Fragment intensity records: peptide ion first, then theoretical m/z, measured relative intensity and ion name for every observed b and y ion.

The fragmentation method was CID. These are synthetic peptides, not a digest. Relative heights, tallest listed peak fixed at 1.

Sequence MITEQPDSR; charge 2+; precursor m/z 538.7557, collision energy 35
{175.119, 0.021} [y1]
{245.132, 0.245} [b2]
{262.151, 0.153} [y2]
{346.180, 0.080} [b3]
{366.170, 0.013} [y6(2+)]
{377.178, 0.008} [y3]
{416.693, 0.165} [y7(2+)]
{473.235, 0.047} [y8(2+)]
{474.231, 0.538} [y4]
{475.222, 0.206} [b4]
{602.289, 0.280} [y5]
{603.281, 0.335} [b5]
{700.333, 0.008} [b6]
{731.332, 0.141} [y6]
{815.360, 0.093} [b7]
{832.380, 1.000} [y7]
{902.392, 0.012} [b8]
{945.464, 0.033} [y8]

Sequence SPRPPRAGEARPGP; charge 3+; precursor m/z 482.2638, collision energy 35
{171.100, 0.002} [b3(2+)]
{173.092, 0.049} [y2]
{185.092, 0.025} [b2]
{219.627, 0.016} [b4(2+)]
{249.145, 0.002} [y5(2+)]
{268.153, 0.006} [b5(2+)]
{270.145, 0.167} [y3]
{341.193, 0.104} [b3]
{342.177, 0.030} [y7(2+)]
{346.204, 0.269} [b6(2+)]
{377.696, 0.009} [y8(2+)]
{381.722, 0.042} [b7(2+)]
{410.233, 0.046} [b8(2+)]
{426.246, 0.038} [y4]
{438.246, 0.067} [b4]
{455.746, 0.048} [y9(2+)]
{474.754, 0.180} [b9(2+)]
{497.283, 0.372} [y5]
{504.273, 0.108} [y10(2+)]
{510.273, 0.078} [b10(2+)]
{535.299, 0.012} [b5]
{552.799, 1.000} [y11(2+)]
{588.323, 0.159} [b11(2+)]
{626.326, 0.067} [y6]
{630.850, 0.014} [y12(2+)]
{636.850, 0.018} [b12(2+)]
{679.376, 0.005} [y13(2+)]
{683.347, 0.151} [y7]
{691.400, 0.005} [b6]
{754.384, 0.227} [y8]
{762.437, 0.004} [b7]
{819.458, 0.012} [b8]
{910.485, 0.002} [y9]
{948.501, 0.002} [b9]
{1007.538, 0.001} [y10]
{1019.538, 0.001} [b10]

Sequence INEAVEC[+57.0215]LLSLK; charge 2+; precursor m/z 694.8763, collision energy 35
{228.134, 0.082} [b2]
{260.197, 0.049} [y2]
{347.229, 0.528} [y3]
{357.177, 0.110} [b3]
{367.217, 0.008} [y6(2+)]
{428.214, 0.129} [b4]
{431.739, 0.004} [y7(2+)]
{460.313, 0.177} [y4]
{481.273, 0.014} [y8(2+)]
{527.282, 0.194} [b5]
{573.397, 0.074} [y5]
{581.313, 0.055} [y10(2+)]
{638.334, 0.110} [y11(2+)]
{656.325, 0.101} [b6]
{733.428, 0.296} [y6]
{816.356, 0.034} [b7]
{862.470, 1.000} [y7]
{929.440, 0.136} [b8]
{961.539, 0.536} [y8]
{1032.576, 0.376} [y9]
{1042.524, 0.418} [b9]
{1129.556, 0.047} [b10]
{1161.618, 0.339} [y10]
{1242.640, 0.041} [b11]
{1275.661, 0.034} [y11]

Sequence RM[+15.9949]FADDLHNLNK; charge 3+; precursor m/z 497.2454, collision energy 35
{147.113, 0.033} [y1]
{226.110, 0.088} [b3(2+)]
{261.156, 0.063} [y2]
{304.144, 0.047} [b2]
{313.174, 0.417} [y5(2+)]
{319.142, 0.009} [b5(2+)]
{369.716, 1.000} [y6(2+)]
{374.240, 0.064} [y3]
{376.655, 0.024} [b6(2+)]
{427.230, 0.355} [y7(2+)]
{433.197, 0.011} [b7(2+)]
{451.212, 0.058} [b3]
{484.743, 0.037} [y8(2+)]
{488.283, 0.469} [y4]
{501.727, 0.050} [b8(2+)]
{520.262, 0.007} [y9(2+)]
{522.249, 0.034} [b4]
{558.748, 0.216} [b9(2+)]
{615.290, 0.228} [b10(2+)]
{625.342, 0.250} [y5]
{637.276, 0.181} [b5]
{667.314, 0.017} [y11(2+)]
{672.312, 0.171} [b11(2+)]
{738.426, 0.015} [y6]
{752.303, 0.649} [b6]
{853.453, 0.012} [y7]
{865.387, 0.158} [b7]
{968.480, 0.006} [y8]
{1002.446, 0.012} [b8]
{1039.517, 0.001} [y9]
{1116.489, 0.001} [b9]
{1186.585, 0.001} [y10]

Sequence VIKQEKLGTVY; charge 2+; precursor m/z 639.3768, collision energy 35
{182.081, 0.005} [y1]
{213.160, 0.042} [b2]
{281.150, 0.044} [y2]
{341.255, 0.035} [b3]
{363.729, 0.002} [b6(2+)]
{382.197, 0.010} [y3]
{405.224, 0.003} [y7(2+)]
{420.271, 0.010} [b7(2+)]
{439.219, 0.019} [y4]
{448.782, 0.008} [b8(2+)]
{469.253, 0.133} [y8(2+)]
{469.313, 0.133} [b4]
{499.306, 0.134} [b9(2+)]
{533.301, 1.000} [y9(2+)]
{548.840, 0.426} [b10(2+)]
{552.303, 0.034} [y5]
{589.843, 0.132} [y10(2+)]
{598.356, 0.092} [b5]
{680.398, 0.118} [y6]
{726.451, 0.069} [b6]
{809.440, 0.196} [y7]
{839.535, 0.092} [b7]
{896.556, 0.036} [b8]
{937.499, 0.307} [y8]
{997.604, 0.084} [b9]
{1065.594, 0.165} [y9]
{1096.672, 0.027} [b10]
{1178.678, 0.003} [y10]

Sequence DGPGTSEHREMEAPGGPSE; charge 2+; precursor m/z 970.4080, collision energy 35
{327.130, 0.003} [b4]
{332.145, 0.042} [y3]
{389.167, 0.026} [y4]
{428.178, 0.008} [b5]
{446.188, 0.015} [y5]
{469.210, 0.001} [b9(2+)]
{515.210, 0.002} [b6]
{543.241, 0.568} [y6]
{580.256, 0.003} [y11(2+)]
{599.251, 0.004} [b11(2+)]
{614.278, 0.150} [y7]
{644.252, 0.008} [b7]
{663.773, 0.010} [b12(2+)]
{699.291, 0.039} [b13(2+)]
{713.307, 0.014} [y13(2+)]
{743.321, 0.013} [y8]
{747.818, 0.041} [b14(2+)]
{756.823, 0.010} [y14(2+)]
{776.328, 0.030} [b15(2+)]
{781.311, 0.030} [b8]
{804.839, 0.098} [b16(2+)]
{807.347, 0.017} [y15(2+)]
{835.857, 0.018} [y16(2+)]
{853.365, 0.018} [b17(2+)]
{874.361, 0.018} [y9]
{884.384, 0.096} [y17(2+)]
{896.881, 0.082} [b18(2+)]
{912.894, 1.000} [y18(2+)]
{937.412, 0.049} [b9]
{1003.404, 0.009} [y10]
{1066.455, 0.029} [b10]
{1159.505, 0.059} [y11]
{1197.495, 0.056} [b11]
{1296.564, 0.068} [y12]
{1326.538, 0.185} [b12]
{1397.575, 0.560} [b13]
{1425.606, 0.015} [y13]
{1494.628, 0.012} [b14]
{1512.638, 0.025} [y14]
{1551.649, 0.012} [b15]
{1608.671, 0.032} [b16]
{1613.686, 0.002} [y15]
{1670.708, 0.007} [y16]

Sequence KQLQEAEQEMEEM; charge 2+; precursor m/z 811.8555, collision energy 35
{257.161, 0.007} [b2]
{279.101, 0.035} [y2]
{370.245, 0.050} [b3]
{408.144, 0.040} [y3]
{414.217, 0.003} [b7(2+)]
{478.246, 0.004} [b8(2+)]
{498.303, 0.070} [b4]
{539.184, 0.082} [y4]
{542.767, 0.039} [b9(2+)]
{608.287, 0.071} [b10(2+)]
{627.346, 0.157} [b5]
{668.227, 0.086} [y5]
{672.809, 0.190} [b11(2+)]
{698.383, 0.185} [b6]
{737.330, 1.000} [b12(2+)]
{796.285, 0.147} [y6]
{827.426, 0.205} [b7]
{925.328, 0.085} [y7]
{955.484, 0.234} [b8]
{996.365, 0.088} [y8]
{1084.527, 0.292} [b9]
{1125.407, 0.083} [y9]
{1215.567, 0.315} [b10]
{1253.466, 0.050} [y10]
{1344.610, 0.356} [b11]
{1366.550, 0.027} [y11]
{1473.653, 0.014} [b12]
{1494.609, 0.001} [y12]

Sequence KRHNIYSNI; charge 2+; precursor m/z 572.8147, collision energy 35
{246.145, 0.056} [y2]
{285.203, 0.066} [b2]
{325.198, 0.008} [b5(2+)]
{333.177, 0.052} [y3]
{406.730, 0.113} [b6(2+)]
{422.262, 0.036} [b3]
{450.246, 0.169} [b7(2+)]
{496.240, 0.125} [y4]
{507.267, 1.000} [b8(2+)]
{536.305, 0.043} [b4]
{609.324, 0.006} [y5]
{649.389, 0.363} [b5]
{723.367, 0.011} [y6]
{812.453, 0.238} [b6]
{860.426, 0.120} [y7]
{899.485, 0.038} [b7]
{1013.528, 0.022} [b8]
{1016.527, 0.019} [y8]

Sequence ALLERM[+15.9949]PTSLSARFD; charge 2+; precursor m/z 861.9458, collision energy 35
{281.113, 0.021} [y2]
{298.213, 0.037} [b3]
{414.226, 0.032} [b7(2+)]
{427.255, 0.021} [b4]
{437.214, 0.040} [y3]
{497.254, 0.023} [y9(2+)]
{508.251, 0.030} [y4]
{508.266, 0.030} [b9(2+)]
{583.356, 0.199} [b5]
{595.283, 0.132} [y5]
{608.324, 0.057} [b11(2+)]
{648.822, 0.600} [y11(2+)]
{708.367, 0.142} [y6]
{713.343, 0.103} [y12(2+)]
{721.893, 0.564} [b13(2+)]
{730.392, 0.187} [b6]
{769.885, 0.180} [y13(2+)]
{795.400, 1.000} [y7]
{795.427, 1.000} [b14(2+)]
{826.427, 0.124} [y14(2+)]
{827.444, 0.090} [b7]
{896.447, 0.006} [y8]
{928.492, 0.054} [b8]
{993.500, 0.413} [y9]
{1015.524, 0.047} [b9]
{1128.608, 0.135} [b10]
{1140.535, 0.144} [y10]
{1215.640, 0.094} [b11]
{1286.677, 0.037} [b12]
{1296.636, 0.008} [y11]
{1425.679, 0.033} [y12]

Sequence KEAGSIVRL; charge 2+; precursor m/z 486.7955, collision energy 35
{237.121, 0.004} [b5(2+)]
{258.145, 0.058} [b2]
{288.203, 0.053} [y2]
{294.197, 0.003} [y5(2+)]
{322.708, 0.004} [y6(2+)]
{329.182, 0.035} [b3]
{358.227, 0.005} [y7(2+)]
{386.203, 0.024} [b4]
{387.271, 0.101} [y3]
{421.248, 0.237} [b8(2+)]
{473.235, 0.018} [b5]
{500.355, 0.069} [y4]
{586.320, 0.030} [b6]
{587.388, 0.091} [y5]
{644.409, 0.247} [y6]
{685.388, 0.040} [b7]
{715.446, 0.987} [y7]
{841.489, 0.002} [b8]
{844.489, 1.000} [y8]

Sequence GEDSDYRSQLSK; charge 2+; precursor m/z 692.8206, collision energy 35
{234.145, 0.138} [y2]
{302.098, 0.048} [b3]
{347.229, 0.073} [y3]
{389.130, 0.007} [b4]
{412.164, 0.005} [b7(2+)]
{441.246, 0.233} [y7(2+)]
{475.287, 0.019} [y4]
{498.759, 0.021} [y8(2+)]
{504.157, 0.133} [b5]
{519.710, 0.019} [b9(2+)]
{542.275, 0.873} [y9(2+)]
{562.320, 0.192} [y5]
{576.252, 0.072} [b10(2+)]
{599.789, 1.000} [y10(2+)]
{619.768, 0.073} [b11(2+)]
{664.310, 0.055} [y11(2+)]
{667.221, 0.012} [b6]
{718.421, 0.120} [y6]
{823.322, 0.131} [b7]
{881.484, 0.576} [y7]
{910.354, 0.053} [b8]
{996.511, 0.068} [y8]
{1038.412, 0.208} [b9]
{1083.543, 0.056} [y9]
{1151.496, 0.663} [b10]
{1198.570, 0.046} [y10]
{1238.528, 0.294} [b11]

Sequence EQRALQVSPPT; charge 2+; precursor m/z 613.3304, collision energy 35
{217.118, 0.145} [y2]
{258.108, 0.005} [b2]
{314.171, 0.975} [y3]
{401.203, 0.418} [y4]
{414.210, 0.024} [b3]
{456.749, 0.007} [b8(2+)]
{485.247, 0.012} [b4]
{500.271, 0.037} [y5]
{505.275, 0.065} [b9(2+)]
{548.809, 0.004} [y10(2+)]
{553.801, 0.045} [b10(2+)]
{598.331, 0.079} [b5]
{628.330, 0.057} [y6]
{726.389, 0.069} [b6]
{741.414, 0.011} [y7]
{812.451, 0.010} [y8]
{825.458, 0.488} [b7]
{912.490, 1.000} [b8]
{968.552, 0.012} [y9]
{1009.543, 0.006} [b9]